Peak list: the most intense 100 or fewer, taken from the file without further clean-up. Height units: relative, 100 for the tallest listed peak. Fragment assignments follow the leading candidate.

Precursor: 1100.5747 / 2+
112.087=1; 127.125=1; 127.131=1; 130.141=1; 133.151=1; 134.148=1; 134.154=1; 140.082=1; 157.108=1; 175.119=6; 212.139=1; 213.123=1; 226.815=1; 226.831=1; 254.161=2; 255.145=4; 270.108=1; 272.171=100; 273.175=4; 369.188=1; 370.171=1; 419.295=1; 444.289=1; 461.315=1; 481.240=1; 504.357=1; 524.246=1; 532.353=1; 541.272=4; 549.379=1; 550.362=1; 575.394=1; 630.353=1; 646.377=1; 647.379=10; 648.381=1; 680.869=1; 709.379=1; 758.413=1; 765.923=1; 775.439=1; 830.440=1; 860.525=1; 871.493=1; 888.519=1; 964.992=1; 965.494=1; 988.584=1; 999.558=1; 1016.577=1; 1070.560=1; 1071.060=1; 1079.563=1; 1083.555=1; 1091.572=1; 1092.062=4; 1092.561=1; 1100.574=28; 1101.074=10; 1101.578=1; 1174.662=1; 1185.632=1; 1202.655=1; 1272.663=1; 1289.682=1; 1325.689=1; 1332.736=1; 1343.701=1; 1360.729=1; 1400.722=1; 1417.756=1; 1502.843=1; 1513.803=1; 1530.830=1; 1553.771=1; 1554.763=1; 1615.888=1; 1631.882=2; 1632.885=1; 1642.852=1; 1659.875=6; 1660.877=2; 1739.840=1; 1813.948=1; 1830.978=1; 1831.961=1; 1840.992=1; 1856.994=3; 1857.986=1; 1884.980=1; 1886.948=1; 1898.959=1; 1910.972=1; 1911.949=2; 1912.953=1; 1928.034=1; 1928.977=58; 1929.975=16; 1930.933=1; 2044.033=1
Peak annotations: y(1) at 175.119; y(2) at 272.171; y(5) at 541.272; y(14) at 1553.771; y(16) at 1739.840; b(1) at 461.315; b(2) at 532.353; b(3) at 647.379; b(4) at 775.439; b(5) at 888.519; b(6) at 1016.577; b(7) at 1202.655; b(9) at 1360.729; b(9)²⁺ at 680.869; b(10) at 1417.756; b(10)²⁺ at 709.379; b(11) at 1530.830; b(11)²⁺ at 765.923; b(12) at 1659.875; b(12)²⁺ at 830.440; b(14) at 1813.948; b(15) at 1928.977; b(15)²⁺ at 964.992; y(1)-H2O at 157.108; y(2)-H2O at 254.161; y(2)-NH3 at 255.145; y(3)-H2O at 369.188; y(3)-NH3 at 370.171; y(5)-NH3 at 524.246; b(3)-NH3 at 630.353; b(4)-NH3 at 758.413; b(5)-NH3 at 871.493; b(6)-NH3 at 999.558; b(7)-NH3 at 1185.632; b(9)-NH3 at 1343.701; b(10)-NH3 at 1400.722; b(11)-NH3 at 1513.803; b(12)-NH3 at 1642.852; b(15)-H2O at 1910.972; b(15)-NH3 at 1911.949; a(2) at 504.357; a(5) at 860.525; a(6) at 988.584; a(7) at 1174.662; a(9) at 1332.736; a(11) at 1502.843; a(12) at 1631.882; parent-H2O²⁺ at 1091.572; parent-NH3²⁺ at 1092.062; parent²⁺ at 1100.574; int. PGD at 270.108; immonium R-NH3 at 112.087; reporter at 127.125; reporter at 127.131; reporter at 130.141; reporter at 133.151; reporter at 134.148; reporter at 134.154; y(2) isotope at 273.175; b(3) isotope at 648.381; b(15)²⁺ isotope at 965.494; parent-NH3²⁺ isotope at 1092.561; parent²⁺ isotope at 1101.074; parent²⁺ 2nd isotope at 1101.578; y(14) isotope at 1554.763; a(12) isotope at 1632.885; b(12) isotope at 1660.877; b(15)-NH3 isotope at 1912.953; b(15) isotope at 1929.975
First choice: [TMTpro]-RADQIQWASGIEPGDPR
Chance of being right: 0.45
Also possible: [TMTpro]-RADQIQWSAGIEPGDPR - 0.45
More than one sequence is compatible with the scan.
Neutral mass: 2199.135 Da

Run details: Protease for the digest: trypsin. MS instrument: Orbitrap Fusion Lumos.